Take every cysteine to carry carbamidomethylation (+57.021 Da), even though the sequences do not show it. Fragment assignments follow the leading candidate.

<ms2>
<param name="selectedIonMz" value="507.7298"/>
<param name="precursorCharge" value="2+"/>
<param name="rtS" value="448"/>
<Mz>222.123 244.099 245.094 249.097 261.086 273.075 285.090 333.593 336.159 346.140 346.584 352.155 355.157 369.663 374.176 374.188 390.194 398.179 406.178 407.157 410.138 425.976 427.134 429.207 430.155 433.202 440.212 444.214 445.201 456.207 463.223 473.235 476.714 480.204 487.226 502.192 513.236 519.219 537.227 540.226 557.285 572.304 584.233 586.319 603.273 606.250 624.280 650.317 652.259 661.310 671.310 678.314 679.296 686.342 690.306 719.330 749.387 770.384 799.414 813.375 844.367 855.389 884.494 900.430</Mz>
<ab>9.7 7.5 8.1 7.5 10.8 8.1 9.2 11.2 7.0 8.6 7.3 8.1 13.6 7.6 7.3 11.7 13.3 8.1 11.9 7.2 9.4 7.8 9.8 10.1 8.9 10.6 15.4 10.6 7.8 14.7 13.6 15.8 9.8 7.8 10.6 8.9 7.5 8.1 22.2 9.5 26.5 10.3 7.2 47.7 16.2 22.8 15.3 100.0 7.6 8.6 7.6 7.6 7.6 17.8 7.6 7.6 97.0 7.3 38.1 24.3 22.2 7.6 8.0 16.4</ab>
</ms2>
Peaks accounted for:
y5: 650.32
y5-CH4SO: 586.32
y6: 813.38
y4: 537.23
y7: 900.43
y4-CH4SO: 473.24
y3: 390.19
y6-H2O^2+: 398.18
y4-H2O: 519.22
Best hit: NSYLM(ox)NEK - 99%
Monoisotopic mass: 1013.4488 Da
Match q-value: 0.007
Measured neutral mass: 1013.445 Da
Residues the ladder does not order: N6-K8

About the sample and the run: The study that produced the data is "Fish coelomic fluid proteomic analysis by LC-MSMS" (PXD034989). Digestion enzyme: trypsin. For these measurements the instrument was timsTOF Pro.